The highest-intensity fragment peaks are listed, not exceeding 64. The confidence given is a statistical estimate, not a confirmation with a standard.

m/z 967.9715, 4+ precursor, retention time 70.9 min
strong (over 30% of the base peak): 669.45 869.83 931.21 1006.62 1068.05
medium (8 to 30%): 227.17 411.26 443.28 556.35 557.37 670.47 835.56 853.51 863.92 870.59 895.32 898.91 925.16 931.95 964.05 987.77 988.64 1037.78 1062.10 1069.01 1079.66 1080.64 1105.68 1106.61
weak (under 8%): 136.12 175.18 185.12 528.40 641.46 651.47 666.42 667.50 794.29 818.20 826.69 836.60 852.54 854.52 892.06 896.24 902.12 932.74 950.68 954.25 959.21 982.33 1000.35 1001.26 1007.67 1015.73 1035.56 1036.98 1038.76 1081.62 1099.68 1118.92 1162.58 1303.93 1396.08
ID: SFAHLLPSPEPSPEGSYVGQHSQGLGGHYADSYLKR
Conf.: very high, 99%
Lower-ranked matches: none
Molecular formula: C173H254N48O54; Calculated mass: 3867.8605 Da; Mass error: -0.9 ppm; Intensity explained: 62%; Cleavages seen: 18 of 35; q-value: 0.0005; Taxon: Homo sapiens; Observed mass: 3867.857 Da; Order not shown by the fragments: S1-H4, P7-S8, P11-S12, P13-E14, G15-S16, S22-H28, A30-D31, S32-K35
Annotated peaks:
* 136.12 = immonium Y
* 175.18 = y1+
* 443.28 = b4+
* 528.40 = a5+
* 556.35 = b5+
* 557.37 = b5+ isotope
* 641.46 = a6+
* 651.47 = b6-H2O+
* 666.42 = y5+
* 669.45 = b6+
* 670.47 = b6+ isotope
* 794.29 = y22+++
* 826.69 = y15++
* 835.56 = b8-H2O+ or y7-NH3+
* 852.54 = y7+
* 853.51 = b8+
* 854.52 = b8+ isotope
* 869.83 = y24+++
* 895.32 = y16++
* 898.91 = b17++ or y25+++
* 931.21 = y26+++
* 950.68 = b9+
* 959.21 = y17++
* 987.77 = y18++
* 1006.62 = b29+++ or y28+++
* 1015.73 = y8+
* 1036.98 = y19++
* 1079.66 = b10+
* 1080.64 = b10+ isotope
* 1105.68 = y31+++
* 1118.92 = y20++
* 1303.93 = y24++

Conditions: Enzyme: trypsin. For these measurements the instrument was Orbitrap Fusion and fragmentation was done by HCD. Fragment masses are of low resolution, good to about 0.5 m/z.